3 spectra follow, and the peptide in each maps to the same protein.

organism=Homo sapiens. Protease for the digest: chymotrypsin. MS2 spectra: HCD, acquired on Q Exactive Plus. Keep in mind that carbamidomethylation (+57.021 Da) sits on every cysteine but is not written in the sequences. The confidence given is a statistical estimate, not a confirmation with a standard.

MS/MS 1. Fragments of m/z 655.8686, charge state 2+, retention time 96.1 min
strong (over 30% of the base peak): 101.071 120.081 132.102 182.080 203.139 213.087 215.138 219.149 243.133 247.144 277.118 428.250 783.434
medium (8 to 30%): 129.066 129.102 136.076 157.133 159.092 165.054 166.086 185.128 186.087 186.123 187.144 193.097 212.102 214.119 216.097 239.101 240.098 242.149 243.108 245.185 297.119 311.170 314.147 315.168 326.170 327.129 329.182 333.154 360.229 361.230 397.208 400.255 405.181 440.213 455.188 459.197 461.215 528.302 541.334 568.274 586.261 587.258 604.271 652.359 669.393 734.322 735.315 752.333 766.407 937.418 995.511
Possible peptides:
1. ITNVLQNPDLAL (99%)
Annotated peaks: 132.10 [y1], 203.14 [y2], 428.25 [b4], 783.43 [b7], 101.07 [imm Q], 215.14 [b2], 326.17 [PDL internal], 528.30 [y5], 995.51 [b9], 669.39 [b6], 315.17 [TNV internal], 329.18 [b3], 766.41 [b7-NH3], 400.26 [a4], 327.13 [NPD internal], 541.33 [b5], 397.21 [PDLA internal], 440.21 [NPDL internal], 311.17 [b3-H2O], 185.13 [y2-H2O], 455.19 [QNPD internal], 187.14 [a2], 652.36 [b6-NH3]

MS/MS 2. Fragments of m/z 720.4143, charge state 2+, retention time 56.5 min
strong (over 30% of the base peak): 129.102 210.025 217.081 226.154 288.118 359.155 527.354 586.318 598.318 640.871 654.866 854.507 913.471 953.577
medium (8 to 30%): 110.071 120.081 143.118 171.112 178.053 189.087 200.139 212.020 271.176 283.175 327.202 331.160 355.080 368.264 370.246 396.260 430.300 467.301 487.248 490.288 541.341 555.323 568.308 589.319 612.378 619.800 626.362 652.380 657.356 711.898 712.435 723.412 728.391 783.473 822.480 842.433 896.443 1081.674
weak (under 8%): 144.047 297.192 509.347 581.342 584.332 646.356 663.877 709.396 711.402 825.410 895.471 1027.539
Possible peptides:
1. SEAAKVAANAPKGIL (99%)
Annotated peaks: 527.35 [y5], 226.15 [PK internal], 288.12 [b3], 598.32 [b13 2+], 854.51 [y9], 586.32 [b6], 359.16 [b4], 913.47 [b10], 953.58 [y10], 217.08 [b2], 654.87 [b14 2+], 657.36 [b7], 396.26 [PKGI internal], 783.47 [y8], 200.14 [AK internal], 1081.67 [y11], 896.44 [b10-NH3], 568.31 [b6-H2O], 189.09 [a2], 728.39 [b8], 487.25 [b5], 589.32 [b13-H2O 2+], 612.38 [y13 2+], 283.18 [PKG internal], 712.44 [y7], 842.43 [b9], 430.30 [y4], 370.25 [AAKV internal], 271.18 [AAK internal], 541.34 [y11 2+], 171.11 [VA internal], 143.12 [VA-CO internal], 711.90 [precursor-NH3 2+], 331.16 [a4], 297.19 [APK internal], 825.41 [b9-NH3], 646.36 [b14-NH3 2+], 711.40 [precursor-H2O 2+]

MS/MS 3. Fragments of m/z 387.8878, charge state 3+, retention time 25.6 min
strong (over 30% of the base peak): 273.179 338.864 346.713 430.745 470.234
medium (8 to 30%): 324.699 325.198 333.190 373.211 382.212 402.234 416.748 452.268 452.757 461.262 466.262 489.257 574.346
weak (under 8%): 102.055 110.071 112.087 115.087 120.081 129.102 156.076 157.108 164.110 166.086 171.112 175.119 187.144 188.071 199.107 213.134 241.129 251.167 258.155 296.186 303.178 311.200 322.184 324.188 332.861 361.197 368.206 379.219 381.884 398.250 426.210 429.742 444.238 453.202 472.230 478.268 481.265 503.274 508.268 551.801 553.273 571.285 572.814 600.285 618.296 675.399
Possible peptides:
1. RTPDTIRRF (99%)
Annotated peaks: 346.71 [y5 2+], 470.23 [b4], 382.21 [precursor-NH3 3+], 452.76 [y7 2+], 461.26 [y3-NH3], 574.35 [y4-NH3], 120.08 [imm F], 381.88 [precursor-H2O 3+], 258.16 [b2], 571.29 [b5], 675.40 [y5-NH3], 453.20 [b4-NH3], 503.27 [y8 2+], 112.09 [imm R-NH3], 322.18 [y2], 553.27 [b5-H2O], 296.19 [y4 2+], 241.13 [b2-NH3], 444.24 [y7-NH3 2+], 166.09 [y1]

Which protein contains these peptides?
Clathrin heavy chain 1 (CLTC, Q00610).